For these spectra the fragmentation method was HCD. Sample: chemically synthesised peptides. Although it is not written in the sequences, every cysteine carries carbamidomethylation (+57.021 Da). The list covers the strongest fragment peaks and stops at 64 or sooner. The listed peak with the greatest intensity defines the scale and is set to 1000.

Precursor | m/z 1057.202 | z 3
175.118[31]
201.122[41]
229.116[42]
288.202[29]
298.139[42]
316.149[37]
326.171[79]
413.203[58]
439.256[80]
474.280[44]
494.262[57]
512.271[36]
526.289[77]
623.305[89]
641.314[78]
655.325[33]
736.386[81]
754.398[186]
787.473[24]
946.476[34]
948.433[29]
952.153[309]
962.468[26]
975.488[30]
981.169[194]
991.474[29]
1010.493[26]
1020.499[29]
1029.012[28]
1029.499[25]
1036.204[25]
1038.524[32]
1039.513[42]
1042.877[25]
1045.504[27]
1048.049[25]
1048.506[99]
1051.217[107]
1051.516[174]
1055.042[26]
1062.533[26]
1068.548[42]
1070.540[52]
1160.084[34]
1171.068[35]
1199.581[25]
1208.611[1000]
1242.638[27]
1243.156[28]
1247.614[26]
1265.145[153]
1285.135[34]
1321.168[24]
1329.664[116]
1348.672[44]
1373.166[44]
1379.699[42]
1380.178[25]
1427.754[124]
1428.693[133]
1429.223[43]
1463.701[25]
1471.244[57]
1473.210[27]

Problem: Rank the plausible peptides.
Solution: EVSPVEIPGQTLRTAGADTGGACDSLLWIR (prob. 0.99)

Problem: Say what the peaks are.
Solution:
- 175.118: y1
- 201.122: a2
- 229.116: b2
- 288.202: y2
- 298.139: b3-H2O
- 316.149: b3
- 326.171: int PVE
- 413.203: b4
- 439.256: int PVEI
- 474.280: y3
- 494.262: b5-H2O
- 512.271: b5
- 623.305: b6-H2O
- 641.314: b6
- 736.386: b7-H2O
- 754.398: b7
- 787.473: y6
- 952.153: y27³⁺
- 981.169: y28³⁺
- 1010.493: b21-NH3²⁺
- 1045.504: y8-NH3
- 1051.217: parent-H2O³⁺
- 1051.516: parent-NH3³⁺
- 1062.533: y8
- 1160.084: y22²⁺
- 1199.581: y23-H2O²⁺
- 1208.611: y23²⁺
- 1247.614: y11
- 1265.145: y24²⁺
- 1321.168: y25-NH3²⁺
- 1329.664: y25²⁺
- 1348.672: y12
- 1427.754: y27²⁺
- 1463.701: y13
- 1471.244: y28²⁺